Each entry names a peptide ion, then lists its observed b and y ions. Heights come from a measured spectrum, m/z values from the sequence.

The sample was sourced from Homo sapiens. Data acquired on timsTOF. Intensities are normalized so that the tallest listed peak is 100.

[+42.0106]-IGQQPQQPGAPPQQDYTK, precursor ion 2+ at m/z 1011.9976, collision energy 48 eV
> 411.224 | 96 = y3
> 526.251 | 92 = y4
> 654.309 | 26 = y5
> 782.368 | 33 = y6
> 822.410 | 39 = b7
> 879.421 | 58 = y7
> 976.473 | 100 = y8
> 976.485 | 68 = b9
> 1047.510 | 63 = y9
> 1047.522 | 63 = b10
> 1104.532 | 89 = y10
> 1201.585 | 95 = y11
> 1329.643 | 80 = y12
> 1554.755 | 13 = y14

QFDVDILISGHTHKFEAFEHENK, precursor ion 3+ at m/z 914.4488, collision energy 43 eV
> 490.230 | 41 = b4
> 527.257 | 57 = y4
> 708.339 | 84 = y11++
> 718.341 | 40 = b6
> 803.368 | 100 = y6
> 831.425 | 47 = b7
> 874.405 | 73 = y7
> 899.419 | 57 = y15++
> 1012.503 | 67 = y17++
> 1069.045 | 52 = y18++
> 1126.558 | 52 = y19++
> 1176.574 | 17 = b20++
> 1233.606 | 55 = y21++
> 1307.140 | 23 = y22++

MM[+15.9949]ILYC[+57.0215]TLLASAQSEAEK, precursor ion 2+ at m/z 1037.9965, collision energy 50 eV
> 279.083 | 70 = b2
> 347.193 | 58 = y3
> 392.167 | 55 = b3
> 476.235 | 43 = y4
> 505.251 | 57 = b4
> 563.267 | 100 = y5
> 668.315 | 32 = b5
> 691.326 | 60 = y6
> 762.363 | 65 = y7
> 849.395 | 56 = y8
> 920.432 | 72 = y9
> 929.393 | 77 = b7
> 1033.516 | 29 = y10
> 1042.477 | 21 = b8
> 1226.598 | 9 = b10
> 1247.648 | 33 = y12